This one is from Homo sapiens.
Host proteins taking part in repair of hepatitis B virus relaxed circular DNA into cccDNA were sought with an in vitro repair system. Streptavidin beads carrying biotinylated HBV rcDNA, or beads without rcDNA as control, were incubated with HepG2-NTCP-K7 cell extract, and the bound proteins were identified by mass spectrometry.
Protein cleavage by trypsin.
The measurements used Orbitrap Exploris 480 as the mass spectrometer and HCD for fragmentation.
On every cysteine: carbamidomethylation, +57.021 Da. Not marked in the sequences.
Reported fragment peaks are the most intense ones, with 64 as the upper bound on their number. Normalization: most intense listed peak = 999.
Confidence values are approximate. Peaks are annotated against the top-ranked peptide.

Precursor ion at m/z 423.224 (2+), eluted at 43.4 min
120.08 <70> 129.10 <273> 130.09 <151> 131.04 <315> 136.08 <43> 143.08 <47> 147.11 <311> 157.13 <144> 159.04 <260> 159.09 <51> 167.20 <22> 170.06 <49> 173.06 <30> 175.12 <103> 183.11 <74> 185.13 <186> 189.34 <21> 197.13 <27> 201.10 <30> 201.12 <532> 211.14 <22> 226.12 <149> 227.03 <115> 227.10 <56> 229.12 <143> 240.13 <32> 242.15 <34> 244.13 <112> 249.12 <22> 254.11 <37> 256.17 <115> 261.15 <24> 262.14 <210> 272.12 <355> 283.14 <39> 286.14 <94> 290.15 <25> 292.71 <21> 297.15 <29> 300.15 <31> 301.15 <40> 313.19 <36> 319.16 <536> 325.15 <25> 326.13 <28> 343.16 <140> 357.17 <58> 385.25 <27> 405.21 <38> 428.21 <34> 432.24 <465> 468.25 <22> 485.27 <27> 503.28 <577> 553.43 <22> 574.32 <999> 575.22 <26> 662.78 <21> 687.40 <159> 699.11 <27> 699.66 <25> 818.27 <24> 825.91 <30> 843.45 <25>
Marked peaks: 129.10 = y1-H2O+, 130.09 = y1-NH3+, 131.04 = a1+, 143.08 = int. AA, 147.11 = y1+, 157.13 = int. LA-CO, 159.04 = b1+, 173.06 = int. GD, 185.13 = int. LA, 242.15 = int. ALG, 244.13 = a2+, 254.11 = b2-H2O+, 256.17 = int. LAA, 262.14 = y2+, 272.12 = b2+, 286.14 = int. LGD, 301.15 = y3-H2O+, 313.19 = int. AALG, 319.16 = y3+, 325.15 = b3-H2O+, 343.16 = b3+, 357.17 = int. ALGD, 432.24 = y4+, 485.27 = y5-H2O+, 503.28 = y5+, 574.32 = y6+, 687.40 = y7+
Potential peptides: {"[+43.0058]-DLAALGDK": "85%"}
Chemical formula: C35H60N10O14 | Explained intensity: 73% | Species: Homo sapiens | Observed mass: 844.433 Da